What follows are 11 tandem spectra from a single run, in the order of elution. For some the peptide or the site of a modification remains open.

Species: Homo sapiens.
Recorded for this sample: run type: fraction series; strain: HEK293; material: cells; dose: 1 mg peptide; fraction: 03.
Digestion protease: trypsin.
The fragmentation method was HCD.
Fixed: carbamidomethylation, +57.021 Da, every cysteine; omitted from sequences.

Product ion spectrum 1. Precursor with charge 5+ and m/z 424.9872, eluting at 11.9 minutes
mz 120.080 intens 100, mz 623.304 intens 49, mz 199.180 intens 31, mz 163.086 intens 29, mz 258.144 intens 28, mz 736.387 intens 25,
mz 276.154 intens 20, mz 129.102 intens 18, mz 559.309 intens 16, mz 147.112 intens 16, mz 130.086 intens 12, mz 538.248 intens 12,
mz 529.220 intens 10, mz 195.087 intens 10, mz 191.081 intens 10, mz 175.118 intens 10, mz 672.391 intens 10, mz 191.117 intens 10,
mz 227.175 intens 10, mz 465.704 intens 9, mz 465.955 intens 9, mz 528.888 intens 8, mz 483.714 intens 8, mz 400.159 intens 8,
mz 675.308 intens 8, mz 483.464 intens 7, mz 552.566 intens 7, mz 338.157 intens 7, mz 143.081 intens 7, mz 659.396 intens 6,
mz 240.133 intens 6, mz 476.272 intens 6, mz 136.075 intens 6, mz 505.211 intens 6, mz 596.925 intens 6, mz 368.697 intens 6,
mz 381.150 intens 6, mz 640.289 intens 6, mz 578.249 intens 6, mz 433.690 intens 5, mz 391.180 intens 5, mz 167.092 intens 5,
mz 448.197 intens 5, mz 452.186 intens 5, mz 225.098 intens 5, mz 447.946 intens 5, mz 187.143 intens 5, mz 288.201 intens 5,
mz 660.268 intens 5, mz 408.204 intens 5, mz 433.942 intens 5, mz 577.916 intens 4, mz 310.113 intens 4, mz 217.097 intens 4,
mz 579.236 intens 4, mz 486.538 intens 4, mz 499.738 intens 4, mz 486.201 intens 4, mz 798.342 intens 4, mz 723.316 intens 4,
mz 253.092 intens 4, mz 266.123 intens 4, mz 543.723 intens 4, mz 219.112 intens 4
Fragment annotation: 147.112 [y1 +K], 276.154 [y2 +E], 391.180 [y3 +D], 538.248 [y4 +F], 675.308 [y5 +H], 338.157 [y5++], 499.738 [y8++ +SHV], 640.289 [y11++ +GSH], 577.916 [y15+++], 596.925 [y16+++ +G], 191.081 [b1 +[+43.0058]-F], 129.102 [y1-H2O], 130.086 [y1-NH3], 258.144 [y2-H2O], 163.086 [a1], 266.123 [AGH internal], 310.113 [GHD internal], 381.150 [AGHD internal], 400.159 [HFD internal], 120.080 [immonium F], 578.249 [y15+++ iso1]
ID: [+43.0058]-FAAGHDAEGSHSHVHFDEK
Est. probability: 0.99
Modified residues: carbamylation on the N-terminus | Formula: C91H125N29O31 | Theoretical neutral mass: 2119.9096 Da | Mass error: -4.7 ppm

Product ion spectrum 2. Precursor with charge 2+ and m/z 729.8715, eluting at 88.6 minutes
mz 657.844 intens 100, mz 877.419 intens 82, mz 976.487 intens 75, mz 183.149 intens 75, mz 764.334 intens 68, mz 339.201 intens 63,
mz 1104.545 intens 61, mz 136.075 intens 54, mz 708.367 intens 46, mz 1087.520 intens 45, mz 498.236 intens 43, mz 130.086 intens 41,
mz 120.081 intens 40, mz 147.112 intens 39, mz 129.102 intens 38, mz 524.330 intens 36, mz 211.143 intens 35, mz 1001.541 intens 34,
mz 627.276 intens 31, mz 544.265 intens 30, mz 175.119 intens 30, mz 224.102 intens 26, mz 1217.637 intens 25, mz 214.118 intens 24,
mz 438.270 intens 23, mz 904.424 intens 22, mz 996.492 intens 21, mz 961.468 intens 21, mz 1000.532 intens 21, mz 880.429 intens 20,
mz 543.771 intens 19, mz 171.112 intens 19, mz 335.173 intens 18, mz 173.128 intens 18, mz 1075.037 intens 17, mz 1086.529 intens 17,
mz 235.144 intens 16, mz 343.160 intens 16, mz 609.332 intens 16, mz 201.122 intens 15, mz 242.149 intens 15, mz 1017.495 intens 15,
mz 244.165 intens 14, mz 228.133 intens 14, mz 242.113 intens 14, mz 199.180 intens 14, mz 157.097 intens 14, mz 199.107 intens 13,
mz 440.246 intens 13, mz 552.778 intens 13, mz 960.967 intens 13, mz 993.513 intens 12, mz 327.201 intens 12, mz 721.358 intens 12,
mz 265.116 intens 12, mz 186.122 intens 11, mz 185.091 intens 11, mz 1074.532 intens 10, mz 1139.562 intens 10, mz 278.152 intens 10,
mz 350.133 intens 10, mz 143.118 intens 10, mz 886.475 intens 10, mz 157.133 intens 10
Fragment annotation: 147.112 [y1 +K], 278.152 [y2 +M], 335.173 [y3 +G], 498.236 [y4 +Y], 627.276 [y5 +E], 764.334 [y6 +H], 877.419 [y7 +L], 976.487 [y8 +V], 1104.545 [y9 +Q], 552.778 [y9++], 1217.637 [y10 +I], 657.844 [y11++ +P], 242.113 [b2 +[+43.0058]-TP], 129.102 [y1-H2O], 130.086 [y1-NH3], 1086.529 [y9-H2O], 1087.520 [y9-NH3], 543.771 [y9-H2O++], 544.265 [y9-NH3++], 224.102 [b2-H2O], 214.118 [a2], 327.201 [a3], 721.358 [precursor-NH3++], 183.149 [PI-CO internal], 211.143 [PI internal], 228.133 [QV internal], 242.149 [IQ internal], 339.201 [PIQ internal], 350.133 [EYG internal], 438.270 [PIQV internal], 136.075 [immonium Y]
ID: [+43.0058]-TPIQVLHEYGMK
Est. probability: 0.99
Modified residues: carbamylation on the N-terminus | Formula: C65H103N17O19S | Theoretical neutral mass: 1457.7337 Da | Mass error: -3.6 ppm

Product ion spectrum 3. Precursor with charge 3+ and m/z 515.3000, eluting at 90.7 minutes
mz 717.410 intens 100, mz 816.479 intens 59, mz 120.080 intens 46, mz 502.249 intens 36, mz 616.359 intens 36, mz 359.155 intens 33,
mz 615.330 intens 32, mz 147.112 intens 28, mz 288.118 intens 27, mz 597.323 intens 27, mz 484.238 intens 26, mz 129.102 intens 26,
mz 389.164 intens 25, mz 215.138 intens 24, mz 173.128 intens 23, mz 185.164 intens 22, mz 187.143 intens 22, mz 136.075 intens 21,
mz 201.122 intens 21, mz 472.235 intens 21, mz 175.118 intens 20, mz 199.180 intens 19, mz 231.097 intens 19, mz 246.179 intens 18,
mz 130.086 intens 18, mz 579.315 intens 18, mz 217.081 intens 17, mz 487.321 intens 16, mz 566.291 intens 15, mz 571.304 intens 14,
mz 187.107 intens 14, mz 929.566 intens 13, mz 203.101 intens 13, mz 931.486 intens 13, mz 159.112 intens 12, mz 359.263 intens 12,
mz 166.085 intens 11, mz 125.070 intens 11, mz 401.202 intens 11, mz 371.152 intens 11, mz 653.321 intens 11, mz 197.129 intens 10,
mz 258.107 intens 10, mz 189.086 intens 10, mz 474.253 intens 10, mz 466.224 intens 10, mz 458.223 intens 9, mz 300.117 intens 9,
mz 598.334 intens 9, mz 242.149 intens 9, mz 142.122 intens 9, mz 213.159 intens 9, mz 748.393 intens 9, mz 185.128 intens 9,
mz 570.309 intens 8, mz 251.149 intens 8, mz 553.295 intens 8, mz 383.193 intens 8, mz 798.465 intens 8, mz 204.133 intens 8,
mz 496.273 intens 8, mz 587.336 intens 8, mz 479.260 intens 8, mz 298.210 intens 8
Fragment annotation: 147.112 [y1 +K], 246.179 [y2 +V], 359.263 [y3 +L], 487.321 [y4 +Q], 616.359 [y5 +Q[+0.9840]], 717.410 [y6 +T], 816.479 [y7 +V], 929.566 [y8 +L], 215.138 [b2 +IT], 502.249 [b5 +SEA], 615.330 [b6 +L], 129.102 [y1-H2O], 130.086 [y1-NH3], 798.465 [y7-H2O], 197.129 [b2-H2O], 484.238 [b5-H2O], 597.323 [b6-H2O], 187.143 [a2], 474.253 [a5], 587.336 [a6], 173.128 [VT-CO internal], 185.128 [AL internal], 185.164 [LV-CO internal], 189.086 [TS internal], 201.122 [VT internal], 203.101 [TQ[+0.9840]-CO internal], 213.159 [LV internal], 217.081 [SE internal], 231.097 [TQ[+0.9840] internal], 242.149 [QL internal], 258.107 [Q[+0.9840]Q internal], 288.118 [SEA internal], 298.210 [ALL internal], 359.155 [TQ[+0.9840]Q internal], 389.164 [TSEA internal], 401.202 [SEAL internal], 458.223 [VTQ[+0.9840]Q internal], 472.235 [TQ[+0.9840]QL internal]
ID: ITSEALLVTQ[+0.9840]QLVK
Est. probability: 0.95
Modified residues: deamidation on Q10 | Formula: C69H122N16O23 | Theoretical neutral mass: 1542.8869 Da | Mass error: -5.6 ppm

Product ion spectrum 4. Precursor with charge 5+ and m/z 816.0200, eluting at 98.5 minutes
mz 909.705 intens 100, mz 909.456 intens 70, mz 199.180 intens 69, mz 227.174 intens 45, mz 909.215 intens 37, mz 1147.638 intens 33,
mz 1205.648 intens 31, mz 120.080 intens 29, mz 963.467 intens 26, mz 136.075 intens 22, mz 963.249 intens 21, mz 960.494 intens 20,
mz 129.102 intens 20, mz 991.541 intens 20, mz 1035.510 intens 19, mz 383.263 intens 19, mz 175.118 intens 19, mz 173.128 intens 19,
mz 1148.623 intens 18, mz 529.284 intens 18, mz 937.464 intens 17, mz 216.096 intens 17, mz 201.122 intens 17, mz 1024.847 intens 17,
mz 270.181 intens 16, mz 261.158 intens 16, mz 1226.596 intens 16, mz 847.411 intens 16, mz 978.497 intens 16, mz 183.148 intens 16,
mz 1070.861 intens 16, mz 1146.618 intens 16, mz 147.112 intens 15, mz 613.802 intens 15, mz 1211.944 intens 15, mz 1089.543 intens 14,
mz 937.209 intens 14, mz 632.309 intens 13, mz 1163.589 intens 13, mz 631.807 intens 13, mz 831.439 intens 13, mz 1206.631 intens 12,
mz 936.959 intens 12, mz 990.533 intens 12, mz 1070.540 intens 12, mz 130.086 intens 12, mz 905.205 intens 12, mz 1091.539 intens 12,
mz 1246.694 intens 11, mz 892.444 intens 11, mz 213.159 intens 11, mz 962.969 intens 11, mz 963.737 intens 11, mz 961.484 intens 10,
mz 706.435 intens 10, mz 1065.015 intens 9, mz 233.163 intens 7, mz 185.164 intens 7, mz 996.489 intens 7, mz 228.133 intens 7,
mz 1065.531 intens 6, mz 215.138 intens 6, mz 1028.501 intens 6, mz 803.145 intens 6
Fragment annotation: 147.112 [y1 +K], 847.411 [y7], 960.494 [y8 +I], 1089.543 [y9 +E], 1226.596 [y10 +H], 613.802 [y10++], 996.489 [y16++], 1065.015 [y17++ +H], 1211.944 [y31+++], 227.174 [b2 +LL], 129.102 [y1-H2O], 130.086 [y1-NH3], 1091.539 [y18-H2O++], 199.180 [a2], 120.080 [immonium F]
ID: LLSQPISQHGQLANFLQAHEHLSWLHEINSQELEK selected as M+1
Est. probability: 0.85
Competing matches: something unlisted [0.15]
Modified residues: none | Formula: C182H280N52O55 | Theoretical neutral mass: 4074.0712 Da

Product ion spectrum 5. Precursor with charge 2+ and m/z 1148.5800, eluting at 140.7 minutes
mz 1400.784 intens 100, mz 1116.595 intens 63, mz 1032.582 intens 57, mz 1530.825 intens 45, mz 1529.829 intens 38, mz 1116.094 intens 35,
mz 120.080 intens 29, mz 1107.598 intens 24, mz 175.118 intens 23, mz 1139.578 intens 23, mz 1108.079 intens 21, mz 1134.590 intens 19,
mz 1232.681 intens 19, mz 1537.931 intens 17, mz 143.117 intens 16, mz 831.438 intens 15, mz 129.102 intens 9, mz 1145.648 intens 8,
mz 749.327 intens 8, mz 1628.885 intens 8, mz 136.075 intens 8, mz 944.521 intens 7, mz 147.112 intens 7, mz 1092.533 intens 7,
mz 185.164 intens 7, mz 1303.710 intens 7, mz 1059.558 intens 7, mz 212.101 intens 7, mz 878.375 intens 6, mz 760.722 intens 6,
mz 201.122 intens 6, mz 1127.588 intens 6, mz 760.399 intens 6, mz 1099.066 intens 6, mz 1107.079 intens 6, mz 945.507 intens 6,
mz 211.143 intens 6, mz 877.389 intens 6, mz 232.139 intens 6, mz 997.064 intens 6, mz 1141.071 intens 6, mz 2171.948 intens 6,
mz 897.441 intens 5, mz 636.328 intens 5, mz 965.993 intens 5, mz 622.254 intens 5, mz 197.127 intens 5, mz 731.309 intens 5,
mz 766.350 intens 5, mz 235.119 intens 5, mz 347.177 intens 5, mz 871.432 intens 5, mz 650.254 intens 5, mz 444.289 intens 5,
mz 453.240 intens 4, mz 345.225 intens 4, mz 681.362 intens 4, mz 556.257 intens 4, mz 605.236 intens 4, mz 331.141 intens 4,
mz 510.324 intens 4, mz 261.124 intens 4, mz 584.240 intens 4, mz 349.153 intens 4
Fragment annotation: 175.118 [y1 +R], 232.139 [y2 +G], 345.225 [y3 +L], 444.289 [y4 +V], 1032.582 [y10], 1145.648 [y11 +L], 1232.681 [y12 +S], 1400.784 [y14 +PA], 1529.829 [y15 +E], 1628.885 [y16 +V], 349.153 [b4], 766.350 [b8], 331.141 [b4-H2O], 650.254 [b7-NH3], 749.327 [b8-NH3], 877.389 [b9-H2O], 878.375 [b9-NH3], 1139.578 [precursor-NH3++], 201.122 [SL internal], 211.143 [LP internal], 120.080 [immonium F], 1530.825 [y15 iso1]
ID: GGFSFGNVEPASLPSASVFVLGR selected as M+1
Est. probability: 0.75
Competing matches: GGFSFGN[+0.9840]VEPASLPSASVFVLGR [0.15]

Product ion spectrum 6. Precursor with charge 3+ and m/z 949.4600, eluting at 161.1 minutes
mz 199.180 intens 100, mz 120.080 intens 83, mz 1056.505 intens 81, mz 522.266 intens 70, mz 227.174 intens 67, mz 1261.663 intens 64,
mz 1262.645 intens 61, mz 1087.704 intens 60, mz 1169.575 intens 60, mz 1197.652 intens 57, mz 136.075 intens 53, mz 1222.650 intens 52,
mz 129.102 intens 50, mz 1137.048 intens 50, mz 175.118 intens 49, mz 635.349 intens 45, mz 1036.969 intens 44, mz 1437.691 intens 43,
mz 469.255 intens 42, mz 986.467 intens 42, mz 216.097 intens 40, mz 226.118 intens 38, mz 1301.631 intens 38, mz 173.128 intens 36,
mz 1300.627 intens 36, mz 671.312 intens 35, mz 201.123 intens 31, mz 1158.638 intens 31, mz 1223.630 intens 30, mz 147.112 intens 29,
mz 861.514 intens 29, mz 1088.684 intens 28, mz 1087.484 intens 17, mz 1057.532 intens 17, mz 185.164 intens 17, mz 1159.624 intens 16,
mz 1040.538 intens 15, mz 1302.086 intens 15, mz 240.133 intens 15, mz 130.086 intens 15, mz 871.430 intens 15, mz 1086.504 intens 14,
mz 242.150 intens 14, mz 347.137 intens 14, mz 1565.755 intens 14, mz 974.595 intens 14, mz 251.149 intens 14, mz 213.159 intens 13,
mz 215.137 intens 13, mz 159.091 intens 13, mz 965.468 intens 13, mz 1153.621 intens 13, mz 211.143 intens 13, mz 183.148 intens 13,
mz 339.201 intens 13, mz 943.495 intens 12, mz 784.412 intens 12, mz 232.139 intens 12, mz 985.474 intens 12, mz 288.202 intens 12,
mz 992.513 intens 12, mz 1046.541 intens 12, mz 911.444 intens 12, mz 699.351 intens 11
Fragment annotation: 175.118 [y1 +R], 469.255 [y3 +FF], 671.312 [y5 +SD], 784.412 [y6 +I], 871.430 [y7 +S], 985.474 [y8 +N], 1056.505 [y9 +A], 1169.575 [y10 +L], 1300.627 [y11 +M], 1437.691 [y12 +H], 1565.755 [y13 +Q], 986.467 [y16++ +NEY], 1036.969 [y17++ +T], 1086.504 [y18++ +V], 1137.048 [y19++ +T], 227.174 [b2 +LL], 199.180 [a2], 173.128 [TV-CO internal], 201.123 [TV internal], 215.137 [LT internal], 216.097 [TN internal], 347.137 [TNM internal], 120.080 [immonium F], 136.075 [immonium Y], 1301.631 [y11 iso1]
ID: LLTNMTVTNEYQHMLANSISDFFR selected as M+1
Est. probability: 0.90
Modified residues: none | Formula: C125H193N33O39S2 | Theoretical neutral mass: 2844.3575 Da

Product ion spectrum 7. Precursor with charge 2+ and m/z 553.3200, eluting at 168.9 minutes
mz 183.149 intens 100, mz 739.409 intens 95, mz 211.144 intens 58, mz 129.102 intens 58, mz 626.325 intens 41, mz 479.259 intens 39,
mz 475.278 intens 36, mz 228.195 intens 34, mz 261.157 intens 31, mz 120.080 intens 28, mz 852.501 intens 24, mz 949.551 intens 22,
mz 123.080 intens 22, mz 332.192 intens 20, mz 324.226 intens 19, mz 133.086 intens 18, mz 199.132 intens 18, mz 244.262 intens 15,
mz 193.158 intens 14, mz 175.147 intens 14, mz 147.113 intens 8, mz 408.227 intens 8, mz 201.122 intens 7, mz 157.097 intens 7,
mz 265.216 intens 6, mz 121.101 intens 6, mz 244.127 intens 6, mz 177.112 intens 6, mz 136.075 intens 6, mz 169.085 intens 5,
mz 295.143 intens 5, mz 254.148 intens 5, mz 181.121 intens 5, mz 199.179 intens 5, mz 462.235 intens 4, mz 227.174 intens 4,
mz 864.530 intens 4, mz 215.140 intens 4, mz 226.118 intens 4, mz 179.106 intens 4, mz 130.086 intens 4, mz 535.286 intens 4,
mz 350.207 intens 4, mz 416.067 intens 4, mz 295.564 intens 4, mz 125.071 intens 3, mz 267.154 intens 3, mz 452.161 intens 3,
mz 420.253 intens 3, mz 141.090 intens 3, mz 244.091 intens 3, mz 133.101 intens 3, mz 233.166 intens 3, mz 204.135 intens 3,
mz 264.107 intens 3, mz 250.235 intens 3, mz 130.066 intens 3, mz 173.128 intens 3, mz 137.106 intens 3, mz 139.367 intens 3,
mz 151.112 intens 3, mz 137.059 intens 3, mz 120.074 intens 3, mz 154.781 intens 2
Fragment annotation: 147.113 [y1 +K], 261.157 [y2 +N], 332.192 [y3 +A], 479.259 [y4 +F], 626.325 [y5 +F], 739.409 [y6 +L], 852.501 [y7 +I], 949.551 [y8 +P], 475.278 [y8++], 157.097 [b1 +[+43.0058]-I], 254.148 [b2 +P], 130.086 [y1-NH3], 244.127 [y2-NH3], 462.235 [y4-NH3], 129.102 [a1], 183.149 [PI-CO internal], 199.179 [IL-CO internal], 211.144 [PI internal], 227.174 [IL internal], 295.143 [FF internal], 324.226 [PIL internal], 408.227 [LFF internal], 120.080 [immonium F]
ID: [+43.0058]-IPILFFANK
Est. probability: 0.99
Modified residues: carbamylation on the N-terminus | Formula: C55H84N12O12 | Theoretical neutral mass: 1104.6332 Da | Mass error: -7.0 ppm

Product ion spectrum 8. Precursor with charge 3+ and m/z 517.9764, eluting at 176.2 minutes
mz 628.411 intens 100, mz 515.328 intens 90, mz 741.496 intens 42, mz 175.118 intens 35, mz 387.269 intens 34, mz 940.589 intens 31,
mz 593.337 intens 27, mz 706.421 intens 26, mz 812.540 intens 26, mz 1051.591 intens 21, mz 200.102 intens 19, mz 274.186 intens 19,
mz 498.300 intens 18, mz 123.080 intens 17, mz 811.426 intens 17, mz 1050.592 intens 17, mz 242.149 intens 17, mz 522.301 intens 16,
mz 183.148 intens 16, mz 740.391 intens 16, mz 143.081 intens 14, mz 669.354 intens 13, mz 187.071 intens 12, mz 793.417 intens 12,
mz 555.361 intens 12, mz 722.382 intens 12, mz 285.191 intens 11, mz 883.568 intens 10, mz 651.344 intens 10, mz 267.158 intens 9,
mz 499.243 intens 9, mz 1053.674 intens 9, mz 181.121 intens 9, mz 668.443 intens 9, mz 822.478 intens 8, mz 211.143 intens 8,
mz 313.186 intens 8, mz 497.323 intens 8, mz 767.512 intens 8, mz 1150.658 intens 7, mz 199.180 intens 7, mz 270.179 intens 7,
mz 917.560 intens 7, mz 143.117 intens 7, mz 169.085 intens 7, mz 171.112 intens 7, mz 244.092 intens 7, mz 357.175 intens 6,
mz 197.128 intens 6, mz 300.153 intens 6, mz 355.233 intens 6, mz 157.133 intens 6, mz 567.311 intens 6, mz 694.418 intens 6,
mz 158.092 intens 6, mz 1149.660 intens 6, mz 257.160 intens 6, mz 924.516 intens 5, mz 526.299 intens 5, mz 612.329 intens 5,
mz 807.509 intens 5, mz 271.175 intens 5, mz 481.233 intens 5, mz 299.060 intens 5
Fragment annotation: 175.118 [y1 +R], 274.186 [y2 +V], 387.269 [y3 +L], 515.328 [y4 +Q], 628.411 [y5 +L], 741.496 [y6 +L], 883.568 [y8 +AA], 940.589 [y9 +G], 1053.674 [y10 +L], 143.081 [b2 +AA], 200.102 [b3 +G], 313.186 [b4 +L], 612.329 [b7 +GEL], 669.354 [b8 +G], 740.391 [b9 +A], 811.426 [b10 +A], 924.516 [b11 +L], 158.092 [y1-NH3], 257.160 [y2-NH3], 498.300 [y4-NH3], 651.344 [b8-H2O], 722.382 [b9-H2O], 793.417 [b10-H2O], 285.191 [a4], 143.117 [GL-CO internal], 171.112 [GL internal], 187.071 [GE internal], 242.149 [LQ internal], 300.153 [LGE internal], 355.233 [LLQ internal], 357.175 [GLGE internal]
ID: AAGLGELGAALLQLVR
Est. probability: 0.99
Modified residues: none | Formula: C69H122N20O20 | Theoretical neutral mass: 1550.9144 Da | Mass error: -4.5 ppm

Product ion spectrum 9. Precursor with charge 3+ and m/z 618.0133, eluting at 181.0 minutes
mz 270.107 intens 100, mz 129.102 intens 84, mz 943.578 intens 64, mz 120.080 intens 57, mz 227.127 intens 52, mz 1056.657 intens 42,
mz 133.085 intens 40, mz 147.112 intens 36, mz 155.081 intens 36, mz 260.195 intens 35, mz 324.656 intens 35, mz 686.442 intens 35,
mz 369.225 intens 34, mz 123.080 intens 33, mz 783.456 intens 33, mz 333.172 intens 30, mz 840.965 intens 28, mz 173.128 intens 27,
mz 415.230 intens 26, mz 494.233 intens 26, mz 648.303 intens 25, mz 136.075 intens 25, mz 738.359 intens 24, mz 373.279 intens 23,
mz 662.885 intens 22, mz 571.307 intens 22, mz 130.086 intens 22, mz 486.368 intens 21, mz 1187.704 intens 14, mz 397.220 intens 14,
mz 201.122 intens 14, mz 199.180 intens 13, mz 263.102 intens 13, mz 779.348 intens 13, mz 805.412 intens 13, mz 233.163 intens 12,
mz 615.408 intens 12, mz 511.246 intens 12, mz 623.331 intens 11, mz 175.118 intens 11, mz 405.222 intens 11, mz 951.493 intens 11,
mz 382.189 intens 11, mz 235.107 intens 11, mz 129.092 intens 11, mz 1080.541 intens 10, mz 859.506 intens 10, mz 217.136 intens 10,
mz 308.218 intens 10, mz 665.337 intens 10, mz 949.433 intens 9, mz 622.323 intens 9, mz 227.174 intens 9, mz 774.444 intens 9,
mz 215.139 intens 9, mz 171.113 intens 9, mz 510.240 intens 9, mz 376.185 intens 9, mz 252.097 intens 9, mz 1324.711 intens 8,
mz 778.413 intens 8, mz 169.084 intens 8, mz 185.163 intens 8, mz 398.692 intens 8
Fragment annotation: 147.112 [y1 +K], 260.195 [y2 +L], 373.279 [y3 +L], 486.368 [y4 +I], 615.408 [y5 +E], 686.442 [y6 +A], 943.578 [y9 +GSL], 1056.657 [y10 +I], 1187.704 [y11 +M], 662.885 [y12++ +H], 783.456 [y15++ +GAL], 840.965 [y16++ +D], 665.337 [b6], 333.172 [b6++], 398.692 [b7++ +M], 129.102 [y1-H2O], 130.086 [y1-NH3], 774.444 [y15-H2O++], 270.107 [b2-NH3], 511.246 [b5-NH3], 648.303 [b6-NH3], 324.656 [b6-NH3++], 779.348 [b7-NH3], 171.113 [IG internal], 173.128 [SL-CO internal], 199.180 [IL-CO internal], 201.122 [SL internal], 227.174 [IL internal], 382.189 [LHM internal]
ID: [+43.0058]-KDGALHMIGSLAEILLK
Est. probability: 0.99
Modified residues: carbamylation on the N-terminus | Formula: C82H142N22O24S | Theoretical neutral mass: 1851.0288 Da | Mass error: -5.8 ppm

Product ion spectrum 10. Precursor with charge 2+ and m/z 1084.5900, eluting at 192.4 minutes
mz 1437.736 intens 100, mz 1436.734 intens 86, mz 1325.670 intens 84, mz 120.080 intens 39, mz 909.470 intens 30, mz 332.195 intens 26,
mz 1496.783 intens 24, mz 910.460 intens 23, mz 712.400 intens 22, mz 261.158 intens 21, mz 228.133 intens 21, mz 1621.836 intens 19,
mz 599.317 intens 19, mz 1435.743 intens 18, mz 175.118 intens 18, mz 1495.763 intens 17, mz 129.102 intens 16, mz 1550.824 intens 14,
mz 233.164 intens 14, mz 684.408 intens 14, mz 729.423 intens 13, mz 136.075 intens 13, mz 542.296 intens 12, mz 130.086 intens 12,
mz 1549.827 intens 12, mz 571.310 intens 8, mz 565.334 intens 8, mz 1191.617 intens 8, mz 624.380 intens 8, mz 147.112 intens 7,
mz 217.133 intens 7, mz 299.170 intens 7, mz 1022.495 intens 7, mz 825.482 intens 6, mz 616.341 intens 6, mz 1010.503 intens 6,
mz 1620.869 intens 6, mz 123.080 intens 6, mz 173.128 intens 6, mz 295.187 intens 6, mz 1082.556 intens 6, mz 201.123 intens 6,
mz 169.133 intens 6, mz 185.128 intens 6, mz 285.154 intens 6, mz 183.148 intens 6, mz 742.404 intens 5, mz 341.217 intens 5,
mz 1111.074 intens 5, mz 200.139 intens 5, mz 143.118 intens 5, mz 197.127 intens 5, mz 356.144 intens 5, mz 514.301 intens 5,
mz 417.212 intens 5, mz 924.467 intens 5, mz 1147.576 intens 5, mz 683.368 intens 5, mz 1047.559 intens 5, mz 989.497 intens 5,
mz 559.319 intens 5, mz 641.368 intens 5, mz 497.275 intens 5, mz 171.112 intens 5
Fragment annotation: 147.112 [y1 +K], 683.368 [y5], 909.470 [y7 +PE], 1010.503 [y8 +T], 1325.670 [y11 +PFA], 1495.763 [y13 +GL], 261.158 [b2 +LF], 332.195 [b3 +A], 559.319 [b5 +LN], 729.423 [b7 +LG], 129.102 [y1-H2O], 130.086 [y1-NH3], 542.296 [b5-NH3], 712.400 [b7-NH3], 825.482 [b8-NH3], 233.164 [a2], 285.154 [NLG internal], 299.170 [ALN internal], 341.217 [LNL internal], 356.144 [PEE internal], 417.212 [PFAT internal], 120.080 [immonium F]
ID: LFALNLGLPFATPEEFFLK selected as M+1
Est. probability: 0.90
Modified residues: none | Formula: C108H159N21O26 | Theoretical neutral mass: 2166.1765 Da

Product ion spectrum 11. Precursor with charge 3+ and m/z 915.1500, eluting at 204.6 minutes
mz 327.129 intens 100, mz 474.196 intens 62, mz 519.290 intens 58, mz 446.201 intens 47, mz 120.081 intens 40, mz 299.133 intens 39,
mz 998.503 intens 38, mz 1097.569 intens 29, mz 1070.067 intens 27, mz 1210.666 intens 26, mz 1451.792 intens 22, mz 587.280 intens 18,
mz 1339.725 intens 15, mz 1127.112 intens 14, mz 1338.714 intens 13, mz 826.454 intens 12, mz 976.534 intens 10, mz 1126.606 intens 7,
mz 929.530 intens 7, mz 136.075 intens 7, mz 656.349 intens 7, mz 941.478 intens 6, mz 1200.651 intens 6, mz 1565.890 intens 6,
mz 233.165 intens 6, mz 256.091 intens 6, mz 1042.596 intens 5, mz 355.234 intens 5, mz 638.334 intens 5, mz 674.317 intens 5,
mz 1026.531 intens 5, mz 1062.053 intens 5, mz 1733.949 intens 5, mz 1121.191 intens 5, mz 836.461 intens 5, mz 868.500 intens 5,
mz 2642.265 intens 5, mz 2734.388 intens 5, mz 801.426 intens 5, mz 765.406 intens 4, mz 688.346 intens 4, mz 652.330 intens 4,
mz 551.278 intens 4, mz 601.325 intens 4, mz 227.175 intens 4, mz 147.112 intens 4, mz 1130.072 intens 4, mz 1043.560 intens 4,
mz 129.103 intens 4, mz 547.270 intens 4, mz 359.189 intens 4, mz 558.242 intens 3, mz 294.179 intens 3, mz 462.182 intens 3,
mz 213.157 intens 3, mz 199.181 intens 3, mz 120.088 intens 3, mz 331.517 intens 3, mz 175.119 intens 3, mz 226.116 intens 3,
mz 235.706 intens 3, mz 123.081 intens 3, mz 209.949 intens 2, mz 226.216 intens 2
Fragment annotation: 147.112 [y1 +K], 294.179 [y2 +F], 519.290 [y4 +PQ], 656.349 [y5 +H], 826.454 [y7 +AV], 941.478 [y8 +D], 998.503 [y9 +G], 1097.569 [y10 +V], 1210.666 [y11 +L], 1338.714 [y12 +Q], 1451.792 [y13 +L], 1070.067 [y20++], 1126.606 [y21++ +L], 129.103 [y1-H2O], 256.091 [b3-NH3], 327.129 [b4-NH3], 474.196 [b5-NH3], 587.280 [b6-NH3], 674.317 [b7-NH3], 199.181 [LI-CO internal], 213.157 [LV internal], 226.116 [PQ internal], 227.175 [LI internal], 355.234 [ILQ internal], 120.081 [immonium F], 1127.112 [y21++ iso1], 1339.725 [y12 iso1]
ID: QSGAFLSTSEGLILQLVGDAVHPQFK selected as M+1
Est. probability: 0.80
Competing matches: Q[+0.9840]SGAFLSTSEGLILQLVGDAVHPQFK [0.10]